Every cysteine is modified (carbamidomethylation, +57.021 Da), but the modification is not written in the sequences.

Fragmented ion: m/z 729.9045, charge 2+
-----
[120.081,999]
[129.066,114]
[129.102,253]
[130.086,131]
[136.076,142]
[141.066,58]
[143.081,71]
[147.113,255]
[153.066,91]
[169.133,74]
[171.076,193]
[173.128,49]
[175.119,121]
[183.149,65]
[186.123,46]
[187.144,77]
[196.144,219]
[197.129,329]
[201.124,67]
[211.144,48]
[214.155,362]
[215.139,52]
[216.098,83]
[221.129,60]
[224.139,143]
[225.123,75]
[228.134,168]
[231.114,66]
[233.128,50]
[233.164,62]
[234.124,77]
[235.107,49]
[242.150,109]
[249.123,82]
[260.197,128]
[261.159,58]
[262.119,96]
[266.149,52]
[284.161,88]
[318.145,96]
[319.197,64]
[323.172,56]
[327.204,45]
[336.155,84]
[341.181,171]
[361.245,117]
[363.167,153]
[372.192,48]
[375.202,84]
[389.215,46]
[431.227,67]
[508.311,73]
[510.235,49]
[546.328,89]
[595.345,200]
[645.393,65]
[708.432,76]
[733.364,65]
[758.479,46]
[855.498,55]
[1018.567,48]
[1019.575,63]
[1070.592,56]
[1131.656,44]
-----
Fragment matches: 147.113 is y1+, 260.197 is y2+, 361.245 is y3+, 508.311 is y4+, 595.345 is y5+, 708.432 is y6+, 855.498 is y7+, 1070.592 is y9+, 242.150 is b2+, 389.215 is b3+, 129.102 is y1-H2O+, 130.086 is y1-NH3+, 224.139 is b2-H2O+, 225.123 is b2-NH3+, 372.192 is b3-NH3+, 733.364 is b6-H2O+, 214.155 is a2+, 173.128 is internal IS-CO, 187.144 is internal TL-CO, 197.129 is internal TL-H2O, 201.124 is internal IS, 215.139 is internal TL, 216.098 is internal TN, 221.129 is internal FT-CO, 231.114 is internal FT-H2O, 233.164 is internal LF-CO, 234.124 is internal NF-CO, 235.107 is internal SF, 249.123 is internal FT, 261.159 is internal LF, 262.119 is internal NF, 318.145 is internal SFT-H2O, 336.155 is internal SFT, 363.167 is internal FTN, 375.202 is internal NFI, 510.235 is internal FTNF, 120.081 is immonium F
Candidate: QLFTNFISFTLK
Chance of being right: 99%
Molecular formula: C71H107N15O18
Calculated mass: 1457.7919 Da
Intensity explained: 67%
Backbone bonds with an ion: 9 of 11
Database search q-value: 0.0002
Order taken from the database: Q1-L2, T4-N5

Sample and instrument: Protease for the digest: trypsin. Which instrument? Q Exactive.